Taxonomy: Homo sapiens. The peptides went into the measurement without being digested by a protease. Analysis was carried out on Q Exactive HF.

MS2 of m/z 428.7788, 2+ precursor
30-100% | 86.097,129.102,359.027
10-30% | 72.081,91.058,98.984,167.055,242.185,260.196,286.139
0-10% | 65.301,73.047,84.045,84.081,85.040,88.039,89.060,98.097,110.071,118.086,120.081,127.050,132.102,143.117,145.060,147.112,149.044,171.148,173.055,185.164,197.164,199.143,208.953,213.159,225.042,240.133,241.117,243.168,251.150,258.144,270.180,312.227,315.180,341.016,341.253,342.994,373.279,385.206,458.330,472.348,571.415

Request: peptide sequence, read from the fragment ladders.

Taking the precursor at m/z 428.7788 with its charge of 2+, we get a neutral mass of 855.543 Da.

From the C-terminus, the y series, with water plus one proton (19.018) as its origin:
y1 132.102: +113.084 = L/I
y2 260.196: +128.094 = K
y3 373.279: +113.083 = L/I
y4 472.348: +99.069 = V
y5 571.415: +99.067 = V
Subtracting the last y ion from MH+: 285.14 = a gap, perhaps E + R, or V + W

b-ion series, N-terminus onward, starting at 1.007 (a proton):
b2 173.055: +172.048 = a gap, perhaps D + G
b3 286.139: +113.084 = L/I
b4 385.206: +99.067 = V

Combined: <gap 172.048>LVVLKL. These steps give only the mass of each gap. Leu and Ile weigh the same, so both are written L.

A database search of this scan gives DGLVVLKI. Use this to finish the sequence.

172.048 Da is DG, whose residues add up to 172.048.
The peptide's calculated mass is 855.543 Da.

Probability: 99%
Interpreted peaks: 72.081 V immonium | 84.081 K-NH3 immonium | 86.097 L/I immonium | 88.039 a1 | 132.102 y1 | 145.060 a2 | 171.148 internal VV-CO | 173.055 b2 | 185.164 internal LV-CO | 199.143 internal VV | 213.159 internal LV | 242.185 y2-H2O | 243.168 y2-NH3 | 258.144 a3 | 260.196 y2 | 270.180 internal GLV | 286.139 b3 | 312.227 internal LVV | 341.253 internal VLK | 373.279 y3 | 385.206 b4 | 472.348 y4 | 571.415 y5